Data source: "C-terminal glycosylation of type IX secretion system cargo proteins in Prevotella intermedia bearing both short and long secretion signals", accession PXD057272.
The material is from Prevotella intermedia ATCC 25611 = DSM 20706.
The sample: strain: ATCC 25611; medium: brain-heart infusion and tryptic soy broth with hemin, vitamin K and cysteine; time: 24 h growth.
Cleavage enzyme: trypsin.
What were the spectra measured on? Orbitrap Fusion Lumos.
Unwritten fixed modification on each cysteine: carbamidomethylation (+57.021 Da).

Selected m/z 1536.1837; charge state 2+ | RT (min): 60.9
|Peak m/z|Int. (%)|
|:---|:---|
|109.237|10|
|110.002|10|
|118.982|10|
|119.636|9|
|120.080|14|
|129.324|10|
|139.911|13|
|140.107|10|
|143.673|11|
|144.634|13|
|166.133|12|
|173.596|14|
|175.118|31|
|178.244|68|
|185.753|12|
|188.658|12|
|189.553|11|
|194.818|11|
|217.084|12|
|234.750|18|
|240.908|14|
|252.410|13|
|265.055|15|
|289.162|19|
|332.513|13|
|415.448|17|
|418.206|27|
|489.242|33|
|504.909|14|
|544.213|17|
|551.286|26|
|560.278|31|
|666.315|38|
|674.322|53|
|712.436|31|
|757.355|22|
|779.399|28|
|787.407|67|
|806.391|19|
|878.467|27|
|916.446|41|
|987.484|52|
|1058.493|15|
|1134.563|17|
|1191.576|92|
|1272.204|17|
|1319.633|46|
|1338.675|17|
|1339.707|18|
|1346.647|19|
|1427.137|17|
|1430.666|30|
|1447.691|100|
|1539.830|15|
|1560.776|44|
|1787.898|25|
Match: DNEVNDM(ox)M(ox)ATMNLIQQGFAEINAAENR
Confidence: tentative, 40%
Other contenders: DNEVNDM(ox)MATM(ox)NLIQQGFAEINAAENR [doubtful, 30%]; DNEVNDMM(ox)ATM(ox)NLIQQGFAEINAAENR [doubtful, 25%]
From protein: Lipoprotein (CTI16_02160, A0A0T7AN79)
Peak assignments (top candidate): y13 (1447.691); y11 (1191.576); y7 (787.407); y6 (674.322); y9 (987.484); y12 (1319.633); y14 (1560.776); y8 (916.446); y4 (489.242); y1 (175.118); y5 (560.278); y13-NH3 (1430.666); y3 (418.206); y16 (1787.898); y2 (289.162); y10 (1134.563); immonium F (120.080)